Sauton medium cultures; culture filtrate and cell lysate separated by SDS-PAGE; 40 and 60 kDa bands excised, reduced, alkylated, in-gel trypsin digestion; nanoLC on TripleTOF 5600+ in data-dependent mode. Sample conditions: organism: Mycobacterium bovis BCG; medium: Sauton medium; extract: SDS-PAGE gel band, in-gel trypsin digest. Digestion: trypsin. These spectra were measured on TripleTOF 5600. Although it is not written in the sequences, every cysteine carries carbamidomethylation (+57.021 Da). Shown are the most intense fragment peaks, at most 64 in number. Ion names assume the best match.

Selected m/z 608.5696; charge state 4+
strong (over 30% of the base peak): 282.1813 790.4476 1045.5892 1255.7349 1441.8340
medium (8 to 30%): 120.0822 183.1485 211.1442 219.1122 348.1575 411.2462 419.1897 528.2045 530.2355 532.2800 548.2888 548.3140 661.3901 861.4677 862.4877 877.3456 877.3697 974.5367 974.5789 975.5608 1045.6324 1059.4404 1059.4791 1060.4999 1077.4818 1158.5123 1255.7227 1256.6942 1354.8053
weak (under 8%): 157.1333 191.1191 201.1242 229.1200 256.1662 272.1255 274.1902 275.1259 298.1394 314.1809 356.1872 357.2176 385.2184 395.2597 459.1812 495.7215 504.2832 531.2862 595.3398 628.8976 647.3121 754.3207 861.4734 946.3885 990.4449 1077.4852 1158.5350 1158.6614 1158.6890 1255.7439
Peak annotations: 120.0822: imm(F), 183.1485: internal PI-28, 191.1191: a2, 201.1242: internal LS, 211.1442: internal PI, 219.1122: b2, 229.1200: internal LD, 256.1662: internal ALA, 272.1255: internal AEA, 274.1902: y2, 275.1259: internal HH, 282.1813: internal PIA, 348.1575: b3, 411.2462: y3, 419.1897: b4, 504.2832: a5, 531.2862: y4-17, 532.2800: b5, 548.3140: y4, 647.3121: b6, 661.3901: y5, 790.4476: y6, 861.4677: y7, 877.3456: b8, 974.5367: y8, 990.4449: b9, 1045.5892: y9, 1059.4791: b10-18, 1077.4818: b10, 1158.5350: b11-18, 1158.6614: y10, 1255.7227: y11, 1354.8053: y12, 1441.8340: y13
Possible peptides: {"FAEALDDDLSVPIALAEIHHVR": 0.99}
Modifications: none; Elemental formula: C109H171N29O34; Theoretical neutral mass: 2430.2543 Da; Precursor mass error: -2.1 ppm; Backbone bonds with an ion: 18 of 21; Order not shown by the fragments: F1-A2, V21-R22